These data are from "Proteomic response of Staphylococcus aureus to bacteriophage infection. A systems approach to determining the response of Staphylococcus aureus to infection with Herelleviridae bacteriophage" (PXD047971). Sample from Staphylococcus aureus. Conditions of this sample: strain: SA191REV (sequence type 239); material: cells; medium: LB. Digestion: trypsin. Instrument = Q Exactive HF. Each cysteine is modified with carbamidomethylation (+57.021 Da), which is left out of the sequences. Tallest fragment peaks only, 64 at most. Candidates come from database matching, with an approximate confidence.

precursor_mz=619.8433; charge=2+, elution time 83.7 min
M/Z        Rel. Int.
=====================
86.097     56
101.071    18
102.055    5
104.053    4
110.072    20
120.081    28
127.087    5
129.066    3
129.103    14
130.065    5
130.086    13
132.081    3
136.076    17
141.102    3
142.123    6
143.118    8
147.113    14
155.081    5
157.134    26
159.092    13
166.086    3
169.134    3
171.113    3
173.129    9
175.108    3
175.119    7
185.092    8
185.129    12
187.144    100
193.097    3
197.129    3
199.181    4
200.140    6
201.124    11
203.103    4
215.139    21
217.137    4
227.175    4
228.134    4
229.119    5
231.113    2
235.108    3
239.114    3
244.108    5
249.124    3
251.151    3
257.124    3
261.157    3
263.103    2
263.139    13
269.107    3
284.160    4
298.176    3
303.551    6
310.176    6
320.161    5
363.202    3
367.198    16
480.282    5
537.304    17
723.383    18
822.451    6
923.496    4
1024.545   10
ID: TITTVWGLGYK (confident)
Molecular formula: C59H91N13O16 | Monoisotopic mass: 1237.6707 Da | Precursor mass error: +1.1 ppm | Share of listed intensity explained: 62% | Backbone bonds with an ion: 9 of 10 | Source protein: Response regulator SaeR (saeR, Q99VR7) | Residues: 213-223 | Residues whose order the peaks leave open: T1-I2
Peak labels:
- a2, 187.14
- imm L/I, 86.10
- b2, 215.14
- y6, 723.38
- imm Y, 136.08
- y5, 537.30
- y3, 367.20
- y1-H2O, 129.10
- y1, 147.11
- y1-NH3, 130.09
- imm W, 159.09
- internal-TV, 201.12
- y9, 1024.55
- internal-TV-CO, 173.13
- internal-TT-H2O, 185.09
- internal-GL-CO, 143.12
- y2, 310.18
- y7, 822.45
- internal-WG, 244.11
- y4, 480.28
- internal-GLG, 228.13
- internal-TT, 203.10
- y8, 923.50
- internal-GL, 171.11
- b2-H2O, 197.13
- internal-TT-CO, 175.11
- b3-H2O, 298.18